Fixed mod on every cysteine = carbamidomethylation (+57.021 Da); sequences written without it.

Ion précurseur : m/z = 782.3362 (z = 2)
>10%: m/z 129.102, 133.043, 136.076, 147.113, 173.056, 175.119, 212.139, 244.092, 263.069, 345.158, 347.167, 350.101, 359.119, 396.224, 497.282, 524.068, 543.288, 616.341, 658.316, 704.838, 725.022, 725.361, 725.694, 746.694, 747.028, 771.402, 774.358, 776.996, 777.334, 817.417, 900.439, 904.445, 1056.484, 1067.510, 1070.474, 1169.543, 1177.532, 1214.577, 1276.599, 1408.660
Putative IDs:
1. M[Oxidation]DSFYSSNPGLSSR [good]
Molecular formula: C65H98N18O25S
Theoretical neutral mass: 1562.6671 Da
Mass error: -5.9 ppm
Intensity explained: 24%
Backbone bonds with an ion: 7 of 13
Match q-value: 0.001
Order not fixed by the main ion series: M1-D2, S7-N8, P9-S13
Fragment ions:
m/z 136.076: immonium Y
m/z 175.119: y(1)
m/z 263.069: b(2)
m/z 350.101: b(3)
m/z 616.341: y(6)
m/z 817.417: y(8)
m/z 904.445: y(9)
m/z 1067.510: y(10)
m/z 1214.577: y(11)

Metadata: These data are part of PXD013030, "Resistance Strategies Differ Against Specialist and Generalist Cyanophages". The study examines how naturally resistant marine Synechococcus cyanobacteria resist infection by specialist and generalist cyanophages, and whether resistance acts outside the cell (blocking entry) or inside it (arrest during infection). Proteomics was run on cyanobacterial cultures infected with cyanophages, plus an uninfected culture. Conditions of this sample: organism: Synechococcus; treatment: cyanophage infection. The proteins had been digested by trypsin. How were the spectra acquired? On Q Exactive, using HCD.